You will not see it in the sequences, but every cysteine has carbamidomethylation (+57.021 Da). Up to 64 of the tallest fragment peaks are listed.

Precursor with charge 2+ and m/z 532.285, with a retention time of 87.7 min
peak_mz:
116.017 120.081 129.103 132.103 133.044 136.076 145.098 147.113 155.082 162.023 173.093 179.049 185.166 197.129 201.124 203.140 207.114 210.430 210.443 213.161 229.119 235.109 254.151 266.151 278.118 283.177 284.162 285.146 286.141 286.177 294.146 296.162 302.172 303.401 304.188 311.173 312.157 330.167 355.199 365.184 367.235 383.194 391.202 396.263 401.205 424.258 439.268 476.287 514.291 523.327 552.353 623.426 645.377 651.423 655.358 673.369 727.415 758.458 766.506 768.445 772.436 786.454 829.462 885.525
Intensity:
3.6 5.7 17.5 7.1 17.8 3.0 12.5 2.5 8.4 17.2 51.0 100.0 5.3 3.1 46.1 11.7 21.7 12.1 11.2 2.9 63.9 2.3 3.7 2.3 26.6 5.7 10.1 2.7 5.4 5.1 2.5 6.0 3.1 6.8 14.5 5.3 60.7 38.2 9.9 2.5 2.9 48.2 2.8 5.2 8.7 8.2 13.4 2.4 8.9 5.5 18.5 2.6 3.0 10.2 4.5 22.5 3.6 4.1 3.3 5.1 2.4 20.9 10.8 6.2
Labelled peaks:
179.049: y1+
278.118: y2+
391.202: y3+
829.462: y8+
235.109: b2+
673.369: b7+
786.454: b8+
885.525: b9+
655.358: b7-H2O+
768.445: b8-H2O+
207.114: a2+
645.377: a7+
758.458: a8+
254.151: internal PGV
283.177: internal KGP
311.173: internal GPGV
367.235: internal PGVL
120.081: imm. F
133.044: imm. C(cam)
Best hit: SFKGPGVLVC [0.60]; anything else [0.40]
Observed mass: 1062.555 Da

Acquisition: Source species: Drosophila melanogaster. Enzyme used for proteolysis: trypsin. Frag. method: HCD.